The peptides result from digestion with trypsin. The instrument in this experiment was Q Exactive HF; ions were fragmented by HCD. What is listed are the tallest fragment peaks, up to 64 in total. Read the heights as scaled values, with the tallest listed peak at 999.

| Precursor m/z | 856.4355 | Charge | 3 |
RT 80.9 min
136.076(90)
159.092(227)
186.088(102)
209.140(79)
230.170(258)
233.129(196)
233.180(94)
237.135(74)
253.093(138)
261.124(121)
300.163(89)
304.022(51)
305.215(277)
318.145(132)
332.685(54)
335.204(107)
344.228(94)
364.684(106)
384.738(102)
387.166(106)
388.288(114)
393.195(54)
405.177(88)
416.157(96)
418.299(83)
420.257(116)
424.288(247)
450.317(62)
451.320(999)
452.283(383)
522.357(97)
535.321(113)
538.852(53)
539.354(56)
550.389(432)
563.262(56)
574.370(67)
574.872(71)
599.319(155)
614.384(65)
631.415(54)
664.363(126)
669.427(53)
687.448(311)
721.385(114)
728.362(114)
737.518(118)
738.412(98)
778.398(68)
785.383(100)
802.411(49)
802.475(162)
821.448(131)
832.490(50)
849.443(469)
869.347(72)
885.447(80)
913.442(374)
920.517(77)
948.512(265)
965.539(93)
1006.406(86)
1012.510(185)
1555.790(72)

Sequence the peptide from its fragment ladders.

Precursor (3+) at m/z 856.4355: neutral mass 2566.285 Da.

Here is the y series, read from the C-terminus and starting from water plus a proton (19.018):
y1 451.320: +432.302 = K(+304.21)
y2 550.389: +99.069 = V
y3 687.448: +137.059 = H
y4 802.475: +115.027 = D
y5 965.539: +163.064 = Y
y 1555.790: +590.251 = an open gap
From the final y ion to the whole peptide (MH+): 1011.50 = an open gap

b ions, from the N-terminus, starting at a proton (1.007):
b1 452.283: +451.276 = F with the terminal +304.21
b2 599.319: +147.036 = M(+15.99)
b3 728.362: +129.043 = E
b4 785.383: +57.021 = G
b5 913.442: +128.059 = Q
b6 1012.510: +99.068 = V

So far the sequence reads [+304.2071]-FM[+15.9949]EGQV[590.251 Da]YDHVK[+304.2071], with masses in place of the unread parts.

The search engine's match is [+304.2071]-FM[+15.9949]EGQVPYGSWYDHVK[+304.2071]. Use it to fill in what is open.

PYGSW weighs 590.249, for the gap of 590.251.
Its calculated mass is 2566.281 Da, and the precursor gives 2566.285.

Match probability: 0.99
Annotation:
451.320  y1
849.443  b5-CH4SO
550.389  y2
452.283  b1
913.442  b5
687.448  y3
305.215  cleaved tag
948.512  y5-NH3
424.288  a1
159.092  imm W
233.129  int PY-CO
1012.510  b6
802.475  y4
599.319  b2
253.093  int DH
318.145  int PYG
664.363  b3-CH4SO
261.124  int PY
728.362  b3
721.385  b4-CH4SO
535.321  b2-CH4SO
186.088  int GQ
785.383  b4
416.157  int YDH
344.228  y3++
965.539  y5
136.076  imm Y
405.177  int PYGS
885.447  a5
209.140  int HV-CO
237.135  int HV
1555.790  y10
778.398  y10++